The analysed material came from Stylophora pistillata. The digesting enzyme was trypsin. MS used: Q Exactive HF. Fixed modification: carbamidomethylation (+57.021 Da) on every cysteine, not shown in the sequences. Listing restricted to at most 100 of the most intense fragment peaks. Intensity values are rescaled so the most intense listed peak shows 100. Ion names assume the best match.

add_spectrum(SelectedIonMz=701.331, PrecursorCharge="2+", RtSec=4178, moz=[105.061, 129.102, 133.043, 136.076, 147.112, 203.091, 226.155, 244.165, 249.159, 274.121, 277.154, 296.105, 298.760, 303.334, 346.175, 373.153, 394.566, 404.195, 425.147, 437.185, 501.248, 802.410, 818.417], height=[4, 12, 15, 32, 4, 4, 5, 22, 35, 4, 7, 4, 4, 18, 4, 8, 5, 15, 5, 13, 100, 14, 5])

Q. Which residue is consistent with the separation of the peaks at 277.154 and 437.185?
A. A gap of 160.031 fits cysteine (C) with carbamidomethylation, residue mass 160.031.

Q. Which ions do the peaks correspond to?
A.
129.102 → y1-18
133.043 → imm C(cam)
136.076 → imm Y
147.112 → y1
249.159 → a2
274.121 → internal LC
277.154 → b2
404.195 → y3
425.147 → internal CYT
437.185 → b3
501.248 → y4
802.410 → y7

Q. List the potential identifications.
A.
  YLCYTTVPPCK | 99%

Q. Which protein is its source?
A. Frizzled-4 (Fzd4, A0A2B4SXW0), residues 681 to 691.

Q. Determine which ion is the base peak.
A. m/z 501.248, ion y4, the last 4 residues (PPCK), charge 1+.